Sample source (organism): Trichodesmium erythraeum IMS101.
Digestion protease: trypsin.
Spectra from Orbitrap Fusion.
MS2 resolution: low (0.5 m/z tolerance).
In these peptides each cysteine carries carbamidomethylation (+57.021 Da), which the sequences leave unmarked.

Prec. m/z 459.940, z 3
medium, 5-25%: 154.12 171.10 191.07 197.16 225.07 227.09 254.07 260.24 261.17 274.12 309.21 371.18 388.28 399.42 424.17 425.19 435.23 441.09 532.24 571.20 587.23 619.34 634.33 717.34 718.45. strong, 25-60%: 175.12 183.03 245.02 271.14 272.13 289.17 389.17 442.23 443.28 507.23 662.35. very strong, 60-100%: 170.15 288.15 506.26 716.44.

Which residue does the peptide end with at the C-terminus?
Arginine [R].

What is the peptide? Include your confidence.
KFLCLPIAFLR [99%]

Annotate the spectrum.
175.12 y1; 288.15 y2; 435.23 y3; 506.26 y4; 619.34 y5; 716.44 y6; 389.17 b3; 662.35 b5; 271.14 y2-17; 532.24 b4-17; 371.18 b3-18 or b6-18^2+; 507.23 y4 isotope; 717.34 y6 isotope

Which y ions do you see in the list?
y1, y2, y3, y4, y5 and y6.

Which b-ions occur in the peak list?
b3 and b5.